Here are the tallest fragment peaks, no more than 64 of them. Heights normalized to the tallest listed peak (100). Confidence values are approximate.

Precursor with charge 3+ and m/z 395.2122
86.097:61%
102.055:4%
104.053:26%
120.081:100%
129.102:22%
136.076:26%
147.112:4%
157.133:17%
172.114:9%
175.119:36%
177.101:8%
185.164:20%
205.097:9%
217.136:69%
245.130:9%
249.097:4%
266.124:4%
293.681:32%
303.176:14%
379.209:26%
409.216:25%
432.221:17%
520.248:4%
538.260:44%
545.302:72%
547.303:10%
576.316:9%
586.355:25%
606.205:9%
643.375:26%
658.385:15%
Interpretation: QHLPAVEAYR
Match confidence: 0.99
Cleavages seen: 6 of 9 | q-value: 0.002 | Organism: Pseudomonas putida | Stretches of unproven order: Q1-H2, P4-A5, A8-Y9
Peaks accounted for: 86.097 is Imm-L/I | 538.260 is y4 | 175.119 is y1 | 379.209 is b3 | 136.076 is Imm-Y | 409.216 is y3 | 547.303 is b5 | 102.055 is Imm-E | 266.124 is b2 | 520.248 is y4-H2O | 249.097 is b2-NH3

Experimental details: The analysed material came from Pseudomonas putida KT2440. Sample conditions: strain: PaW85 (KT2440 isogenic); material: whole cells; genotype: rluA deletion; medium: M9 glucose + casamino acids; time: mid-log phase. Proteolytic enzyme: trypsin. For these measurements the instrument was LTQ Orbitrap XL.